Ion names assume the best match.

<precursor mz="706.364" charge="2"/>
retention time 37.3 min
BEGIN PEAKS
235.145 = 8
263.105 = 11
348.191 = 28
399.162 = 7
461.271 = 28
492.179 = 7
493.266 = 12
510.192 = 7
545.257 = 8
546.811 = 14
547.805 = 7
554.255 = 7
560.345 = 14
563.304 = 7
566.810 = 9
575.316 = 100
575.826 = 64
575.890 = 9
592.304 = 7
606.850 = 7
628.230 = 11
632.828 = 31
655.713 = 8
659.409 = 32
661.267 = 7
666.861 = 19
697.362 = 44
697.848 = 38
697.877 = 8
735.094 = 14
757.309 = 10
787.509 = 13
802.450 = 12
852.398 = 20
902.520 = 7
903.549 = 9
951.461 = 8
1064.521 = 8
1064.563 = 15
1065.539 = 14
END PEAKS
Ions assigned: 348.191 -> y(3)+ +NSK | 461.271 -> y(4)+ +L | 560.345 -> y(5)+ +V | 659.409 -> y(6)+ +V | 787.509 -> y(7)+ +K | 902.520 -> y(8)+ +D | 546.811 -> y(9)++ +W[Trp->Kynurenin] | 575.316 -> y(10)++ +G | 632.828 -> y(11)++ +D | 263.105 -> b(2)+ +FD | 510.192 -> b(4)+ +GW[Trp->Kynurenin] | 852.398 -> b(7)+ +DKV | 951.461 -> b(8)+ +V | 1064.521 -> b(9)+ +L | 566.810 -> y(10)-NH3++ | 492.179 -> b(4)-H2O+ | 697.362 -> precursor-H2O++ | 697.848 -> precursor-NH3++
What it could be:
1. FDGW[Trp->Kynurenin]DKVVLNSK 90%
PTMs: oxidation to kynurenine on W4
Calculated mass: 1410.7143 Da
Backbone bonds with an ion: 9 of 11
Observed mass: 1410.713 Da

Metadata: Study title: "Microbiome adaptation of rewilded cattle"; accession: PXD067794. Sample source (organism): Bos taurus. Recorded for this sample: material: feces; setting: rewilded free-ranging herd, forest and coastal foraging; extract: microbial cell protein, in-gel tryptic digest. Cleaved with trypsin. MS/MS acquired on timsTOF Pro.